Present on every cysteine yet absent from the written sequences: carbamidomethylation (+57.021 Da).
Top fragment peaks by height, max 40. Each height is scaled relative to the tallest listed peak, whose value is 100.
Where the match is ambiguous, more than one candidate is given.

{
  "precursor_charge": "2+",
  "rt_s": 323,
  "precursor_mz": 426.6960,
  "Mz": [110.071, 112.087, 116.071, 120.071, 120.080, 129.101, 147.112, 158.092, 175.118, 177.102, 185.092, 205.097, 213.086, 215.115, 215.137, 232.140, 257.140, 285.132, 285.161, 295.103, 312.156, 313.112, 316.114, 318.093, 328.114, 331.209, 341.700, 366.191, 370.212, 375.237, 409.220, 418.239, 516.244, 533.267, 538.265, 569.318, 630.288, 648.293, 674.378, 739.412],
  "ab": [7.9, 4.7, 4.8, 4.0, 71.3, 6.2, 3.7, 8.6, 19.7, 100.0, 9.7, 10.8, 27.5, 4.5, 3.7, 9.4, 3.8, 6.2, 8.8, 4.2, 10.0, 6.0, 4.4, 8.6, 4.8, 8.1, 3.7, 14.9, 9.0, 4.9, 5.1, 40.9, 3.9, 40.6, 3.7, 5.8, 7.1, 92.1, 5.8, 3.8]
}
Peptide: GFDDSVGR, 99%
Mods: none
Calculated mass: 851.3773 Da
Precursor mass error: +0.1 ppm
Share of listed intensity explained: 71%
Cleavages seen: 6 of 7
Neutral mass: 851.377 Da
Residues whose order the peaks leave open: G1-F2
Annotation:
m/z 175.118: y1+
m/z 232.140: y2+
m/z 331.209: y3+
m/z 418.239: y4+
m/z 533.267: y5+
m/z 648.293: y6+
m/z 205.097: b2+
m/z 158.092: y1-NH3+
m/z 215.115: y2-NH3+
m/z 516.244: y5-NH3+
m/z 630.288: y6-H2O+
m/z 177.102: a2+
m/z 318.093: internal-DDS
m/z 112.087: immonium R-NH3
m/z 120.080: immonium F

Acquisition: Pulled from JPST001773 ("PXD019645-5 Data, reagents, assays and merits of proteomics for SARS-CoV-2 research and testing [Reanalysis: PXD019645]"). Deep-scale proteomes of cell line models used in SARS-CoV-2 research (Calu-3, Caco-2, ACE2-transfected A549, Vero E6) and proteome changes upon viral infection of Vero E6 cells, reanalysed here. Enzymatic digestion was performed using trypsin. The peptides were measured on Orbitrap Fusion Lumos.